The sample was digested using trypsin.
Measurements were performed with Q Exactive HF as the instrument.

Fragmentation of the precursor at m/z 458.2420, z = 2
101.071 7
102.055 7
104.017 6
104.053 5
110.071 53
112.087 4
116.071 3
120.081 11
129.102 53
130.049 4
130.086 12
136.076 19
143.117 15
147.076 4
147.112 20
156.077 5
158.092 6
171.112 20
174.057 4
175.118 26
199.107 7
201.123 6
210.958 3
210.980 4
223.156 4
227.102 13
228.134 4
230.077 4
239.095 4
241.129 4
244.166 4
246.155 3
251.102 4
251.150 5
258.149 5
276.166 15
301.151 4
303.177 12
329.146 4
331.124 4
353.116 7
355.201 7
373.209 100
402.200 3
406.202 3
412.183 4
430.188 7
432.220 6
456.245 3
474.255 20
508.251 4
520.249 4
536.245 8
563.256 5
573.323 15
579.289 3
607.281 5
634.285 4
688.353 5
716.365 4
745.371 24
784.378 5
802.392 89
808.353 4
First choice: IGGDVTPEK
Assignment confidence: firm
Modified residues: none
Observed mass: 914.469 Da
Assignments:
m/z 102.055: E immonium
m/z 129.102: y1-H2O
m/z 130.086: y1-NH3
m/z 143.117: a2
m/z 147.112: y1
m/z 171.112: b2
m/z 199.107: int(TP)
m/z 201.123: int(VT)
m/z 227.102: int(PE)
m/z 228.134: b3
m/z 230.077: int(GGD)
m/z 329.146: int(GGDV)
m/z 355.201: y3-H2O
m/z 373.209: y3
m/z 456.245: y4-H2O
m/z 474.255: y4
m/z 573.323: y5
m/z 688.353: y6
m/z 745.371: y7
m/z 784.378: y8-H2O
m/z 802.392: y8